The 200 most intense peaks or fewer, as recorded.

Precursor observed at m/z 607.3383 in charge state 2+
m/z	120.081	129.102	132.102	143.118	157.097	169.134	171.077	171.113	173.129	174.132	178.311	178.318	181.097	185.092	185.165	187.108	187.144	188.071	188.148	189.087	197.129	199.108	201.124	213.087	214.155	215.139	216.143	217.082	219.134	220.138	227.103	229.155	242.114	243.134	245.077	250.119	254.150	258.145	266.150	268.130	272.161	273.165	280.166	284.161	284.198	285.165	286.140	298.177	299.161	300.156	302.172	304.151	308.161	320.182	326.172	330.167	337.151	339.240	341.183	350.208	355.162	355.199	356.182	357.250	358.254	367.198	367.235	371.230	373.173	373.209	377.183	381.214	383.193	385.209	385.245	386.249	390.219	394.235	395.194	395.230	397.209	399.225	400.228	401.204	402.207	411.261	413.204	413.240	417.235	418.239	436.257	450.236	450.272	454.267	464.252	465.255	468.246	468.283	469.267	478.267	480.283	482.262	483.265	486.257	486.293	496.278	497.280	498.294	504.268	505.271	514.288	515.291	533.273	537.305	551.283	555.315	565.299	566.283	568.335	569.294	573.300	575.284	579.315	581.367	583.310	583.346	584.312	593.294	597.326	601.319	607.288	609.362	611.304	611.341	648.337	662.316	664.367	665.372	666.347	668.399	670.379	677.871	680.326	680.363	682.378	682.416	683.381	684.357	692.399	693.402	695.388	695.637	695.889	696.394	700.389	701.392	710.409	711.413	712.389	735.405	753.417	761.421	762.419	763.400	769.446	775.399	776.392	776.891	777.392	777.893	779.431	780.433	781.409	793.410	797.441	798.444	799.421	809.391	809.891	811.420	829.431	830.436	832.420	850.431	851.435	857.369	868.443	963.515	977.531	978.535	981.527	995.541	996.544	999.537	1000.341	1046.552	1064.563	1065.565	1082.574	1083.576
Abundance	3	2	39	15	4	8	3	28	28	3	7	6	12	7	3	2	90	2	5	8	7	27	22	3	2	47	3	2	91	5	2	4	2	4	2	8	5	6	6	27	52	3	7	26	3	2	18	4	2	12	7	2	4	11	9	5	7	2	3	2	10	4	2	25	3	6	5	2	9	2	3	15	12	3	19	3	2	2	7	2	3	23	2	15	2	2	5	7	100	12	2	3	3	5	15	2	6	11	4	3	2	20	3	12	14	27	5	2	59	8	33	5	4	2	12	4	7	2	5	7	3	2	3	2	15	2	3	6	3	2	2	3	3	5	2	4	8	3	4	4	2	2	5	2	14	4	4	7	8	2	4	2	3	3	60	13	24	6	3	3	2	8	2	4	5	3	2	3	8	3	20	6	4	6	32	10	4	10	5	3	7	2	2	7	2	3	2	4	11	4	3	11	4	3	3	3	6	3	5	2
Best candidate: TLGIEPVSPTSL, probability 0.99
Mods: none
Mass error: +1.5 ppm
Matched intensity: 73%
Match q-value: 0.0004
Precursor neutral mass: 1212.662 Da
Order not fixed by the main ion series: T1-L2
Ions assigned:
417.235: y4
219.134: y2
187.144: a2
700.389: y7
504.268: y5
272.161: b3
215.139: b2
132.102: y1
514.288: b5
797.441: b8
171.113: internal LG
496.278: b5-H2O
199.108: internal PT
268.130: internal SPT-H2O
284.161: internal PVS
357.250: a4
710.409: b7
399.225: y4-H2O
201.124: y2-H2O
779.431: b8-H2O
482.262: internal PVSPT
385.245: b4
286.140: internal SPT
143.118: internal LG-CO
381.214: internal PVSP
682.378: y7-H2O
486.293: a5
701.392: y7 iso1
300.156: internal GIE
418.239: y4 iso1
486.257: y5-H2O
181.097: internal PT-H2O
977.531: b10-H2O
995.541: b10
320.182: y3
798.444: b8 iso1
326.172: internal EPV
373.173: internal SPTS
189.087: internal TS
692.399: b7-H2O
505.271: y5 iso1
829.431: y8
302.172: y3-H2O
197.129: b2-H2O
413.240: internal LGIE
569.294: internal PVSPTS
185.092: internal SP
266.150: internal PVS-H2O
780.433: b8-H2O iso1
1064.563: b11-H2O
711.413: b7 iso1
367.235: b4-H2O
1082.574: b11
611.341: b6
413.204: internal EPVS
220.138: y2 iso1
769.446: a8
254.150: b3-H2O
515.291: b5 iso1
497.280: b5-H2O iso1
188.148: a2 iso1
243.134: internal IE
996.544: b10 iso1
308.161: internal EPV-H2O
157.097: internal SP-CO
978.535: b10-H2O iso1
682.416: a7
683.381: y7-H2O iso1
811.420: y8-H2O
273.165: b3 iso1
284.198: internal LGI
483.265: internal PVSPT iso1
358.254: a4 iso1
1065.565: b11-H2O iso1
216.143: b2 iso1
385.209: internal VSPT
981.527: y10-H2O
171.077: internal TS-H2O
397.209: internal GIEP
999.537: y10
386.249: b4 iso1
1083.576: b11 iso1
583.346: a6
693.402: b7-H2O iso1
227.103: internal EP
187.108: internal VS
400.228: y4-H2O iso1
285.165: internal PVS iso1
830.436: y8 iso1

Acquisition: The biological material was derived from Homo sapiens. Sample details: method: Orbitrap Fusion Lumos, chymotrypsin digest, EThcD. Protease for the digest: chymotrypsin. Ions fragmented via HCD.